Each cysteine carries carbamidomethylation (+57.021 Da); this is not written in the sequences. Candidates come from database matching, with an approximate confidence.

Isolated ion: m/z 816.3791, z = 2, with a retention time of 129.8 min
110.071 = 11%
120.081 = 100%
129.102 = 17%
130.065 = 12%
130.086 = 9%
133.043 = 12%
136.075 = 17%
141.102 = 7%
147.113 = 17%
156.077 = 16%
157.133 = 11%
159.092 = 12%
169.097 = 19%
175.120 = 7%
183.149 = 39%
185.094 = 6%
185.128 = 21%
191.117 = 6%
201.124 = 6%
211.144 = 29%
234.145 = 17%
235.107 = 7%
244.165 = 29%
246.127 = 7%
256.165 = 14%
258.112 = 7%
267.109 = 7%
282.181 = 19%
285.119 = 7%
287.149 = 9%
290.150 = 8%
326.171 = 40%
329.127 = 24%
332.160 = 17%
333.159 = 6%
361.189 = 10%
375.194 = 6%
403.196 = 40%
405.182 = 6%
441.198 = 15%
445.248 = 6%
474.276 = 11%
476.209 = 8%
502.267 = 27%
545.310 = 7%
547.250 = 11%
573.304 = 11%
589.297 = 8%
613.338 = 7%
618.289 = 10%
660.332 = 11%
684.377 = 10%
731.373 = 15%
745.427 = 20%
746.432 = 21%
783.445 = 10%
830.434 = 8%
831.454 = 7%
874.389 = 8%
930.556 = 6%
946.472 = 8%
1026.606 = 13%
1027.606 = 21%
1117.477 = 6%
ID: QWGLCIFDDIVEH - low
Peak labels:
m/z 110.071: imm. H
m/z 120.081: imm. F
m/z 133.043: imm. C(cam)
m/z 156.077: y1
m/z 159.092: imm. W
m/z 267.109: y2-H2O
m/z 285.119: y2
m/z 287.149: a2
m/z 874.389: y7
m/z 1117.477: b9-H2O

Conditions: The sample material stems from Mus musculus. The study asks how changes in global protein synthesis rates alter protein degradation and dilution rates in mammalian cells. It combines live-cell imaging and modelling with label-free proteomics of mouse fibroblasts (NIH/3T3) and mouse embryonic stem cells (CGR8) treated with cycloheximide or DMSO vehicle. The proteins were cleaved with trypsin. Instrument: Orbitrap Exploris 480, HCD.